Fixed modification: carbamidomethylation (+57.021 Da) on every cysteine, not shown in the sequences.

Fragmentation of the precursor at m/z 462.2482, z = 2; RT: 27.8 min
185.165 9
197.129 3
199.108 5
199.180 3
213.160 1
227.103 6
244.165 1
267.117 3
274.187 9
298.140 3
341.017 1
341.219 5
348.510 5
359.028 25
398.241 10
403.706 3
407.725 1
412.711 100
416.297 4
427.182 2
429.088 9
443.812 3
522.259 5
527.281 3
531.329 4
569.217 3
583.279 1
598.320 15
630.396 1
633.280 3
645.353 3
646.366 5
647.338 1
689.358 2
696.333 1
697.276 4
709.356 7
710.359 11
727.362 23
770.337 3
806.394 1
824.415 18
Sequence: VPQ[Deamidated]AEGPPK - secure
Modified residues: deamidation on Q3; Formula: C41H66N10O14; Monoisotopic mass: 922.4760 Da; Precursor error: +6.3 ppm; Share of listed intensity explained: 63%; From protein: Protein scribble homolog (SCRIB, Q14160); Residues the ladder does not order: P8-K9
Peak identities: b2 197.129; int PQ[Deamidated]-CO 199.108; int PQ[Deamidated] 227.103; y2 244.165; int PQ[Deamidated]A 298.140; y3 341.219; y4 398.241; y8-H2O++ 403.706; y8++ 412.711; int PQ[Deamidated]AE 427.182; y5 527.281; y6 598.320; y7-H2O 709.356; y7 727.362; y8 824.415

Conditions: Source species: Homo sapiens. The sample: run type: fraction series; material: cell lysate tryptic digest; method: 2D SCX-RP UHPLC-MS/MS, long gradients; fraction: SCX 20 mM salt step. Enzymatic digestion was performed using trypsin. Fragmented by HCD.